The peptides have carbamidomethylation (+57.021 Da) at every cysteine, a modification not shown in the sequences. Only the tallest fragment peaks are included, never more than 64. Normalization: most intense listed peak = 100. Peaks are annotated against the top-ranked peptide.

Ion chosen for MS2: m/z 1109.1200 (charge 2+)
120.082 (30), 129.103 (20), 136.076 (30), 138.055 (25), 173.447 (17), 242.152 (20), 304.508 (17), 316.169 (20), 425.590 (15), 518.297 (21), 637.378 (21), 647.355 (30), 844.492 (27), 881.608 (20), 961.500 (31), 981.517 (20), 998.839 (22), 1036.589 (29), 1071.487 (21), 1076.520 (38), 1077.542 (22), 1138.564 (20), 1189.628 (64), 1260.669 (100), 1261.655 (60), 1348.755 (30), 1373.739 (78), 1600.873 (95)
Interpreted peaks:
- 647.355: y6
- 961.500: y9
- 1076.520: y10
- 1189.628: y11
- 1260.669: y12
- 1373.739: y13
- 1600.873: y15
- 518.297: b5
- 844.492: b8
- 129.103: y1-H2O
- 316.169: b3-H2O
- 120.082: imm(F)
Peptide: VFSLAVNLIAIDSQVLCGAVK, probability 0.90
Formula: C100H169N25O29S; Precursor error: +0.7 ppm; Matched intensity: 59%; Neutral mass: 2216.225 Da; Order not fixed by the main ion series: V1-A5, N7-L8, S13-V15, L16-K21

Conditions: In terms of species, the sample is from Homo sapiens. The study compares the glomerular proteome of two forms of C3 glomerulopathy, dense deposit disease and C3 glomerulonephritis, to explain why deposits appear dense only in dense deposit disease. Glomeruli were laser-microdissected from kidney biopsies of patient cases and controls and analysed by label-free LC-MS/MS. Sample conditions: material: laser-microdissected glomeruli (FFPE kidney biopsy). Protein digestion was performed with trypsin.